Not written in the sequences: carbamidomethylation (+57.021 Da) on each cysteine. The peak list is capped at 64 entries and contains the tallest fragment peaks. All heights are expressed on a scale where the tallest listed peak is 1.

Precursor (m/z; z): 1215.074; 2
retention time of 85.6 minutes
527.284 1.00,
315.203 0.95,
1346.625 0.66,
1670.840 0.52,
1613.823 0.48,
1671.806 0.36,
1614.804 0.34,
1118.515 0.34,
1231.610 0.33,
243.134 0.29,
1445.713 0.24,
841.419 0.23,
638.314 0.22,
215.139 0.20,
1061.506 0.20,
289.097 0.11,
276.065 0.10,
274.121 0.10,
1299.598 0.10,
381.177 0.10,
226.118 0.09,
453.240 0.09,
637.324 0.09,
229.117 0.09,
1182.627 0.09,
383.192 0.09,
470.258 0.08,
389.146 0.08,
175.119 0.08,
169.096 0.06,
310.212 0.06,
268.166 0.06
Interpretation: ELIDCQGPAVDLGGYWQPDPAK [almost certain]
PTMs: only the fixed ones
Chemical formula: C108H161N27O35S
Matched intensity: 78%
Protein match: Isocitrate dehydrogenase (NADP(+)) (PANT1444_LOCUS1262, A0A7S0H6H7)
Neutral mass: 2428.133 Da
Residues the ladder does not order: E1-L2, I3-Q6, G7-A9, G14-Y15, W16-Q17, P18-D19, P20-K22
Ions assigned: 169.096 [int(PA)]; 215.139 [a2]; 226.118 [int(QP)]; 229.117 [int(ID)]; 243.134 [b2]; 268.166 [int(PAV)]; 276.065 [int(DC)]; 289.097 [int(CQ)]; 315.203 [y3]; 381.177 [int(PDPA)]; 383.192 [int(PAVD)]; 389.146 [int(IDC)]; 453.240 [b4-H2O]; 527.284 [y5]; 637.324 [y6-H2O]; 638.314 [y6-NH3]; 841.419 [y7]; 1061.506 [y9]; 1118.515 [y10]; 1231.610 [y11]; 1346.625 [y12]; 1445.713 [y13]; 1670.840 [y16]

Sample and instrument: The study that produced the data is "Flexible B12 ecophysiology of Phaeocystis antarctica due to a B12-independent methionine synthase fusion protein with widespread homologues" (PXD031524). Species: Phaeocystis antarctica. The study examines how the Antarctic haptophyte Phaeocystis antarctica responds to a matrix of iron and vitamin B12 conditions, testing whether it requires B12. Cultures were analysed by label-free shotgun proteomics with proteogenomics, which detected a B12-independent methionine synthase fusion protein (MetE-fusion). Peptides were produced with trypsin as the protease. Measurements were performed with Q Exactive as the instrument.